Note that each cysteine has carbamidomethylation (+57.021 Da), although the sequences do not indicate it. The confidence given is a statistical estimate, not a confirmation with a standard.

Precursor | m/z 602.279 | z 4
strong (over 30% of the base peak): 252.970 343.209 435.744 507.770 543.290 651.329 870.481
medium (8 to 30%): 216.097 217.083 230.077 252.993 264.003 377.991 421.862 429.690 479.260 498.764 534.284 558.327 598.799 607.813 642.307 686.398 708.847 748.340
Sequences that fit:
- CSKPSTSQNDSEAGSPSQSKPAR (very high)
PTMs: only the fixed ones; Intensity explained: 86%; Bonds covered: 10 of 22; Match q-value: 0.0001; Order not shown by the fragments: C1-S7, Q8-N9, P16-S17, Q18-K20, P21-R23
Peak annotations: y11^2+ at 543.290, y8^2+ at 435.744, y10^2+ at 507.770, y8 at 870.481, y13^2+ at 651.329, y3 at 343.209, b7 at 748.340, y12^2+ at 607.813, y12-18^2+ at 598.799, y9^2+ at 479.260, y14^2+ at 708.847, y6 at 686.398, y10-18^2+ at 498.764, y11-18^2+ at 534.284, b8-18^2+ at 429.690, internal-ND at 230.077, internal-SQ at 216.097, internal-SE at 217.083

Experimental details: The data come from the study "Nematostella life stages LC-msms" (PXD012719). The biological source of the sample is Nematostella vectensis. The protein sample was treated with trypsin for digestion. Precursors were fragmented using HCD; instrument: Q Exactive.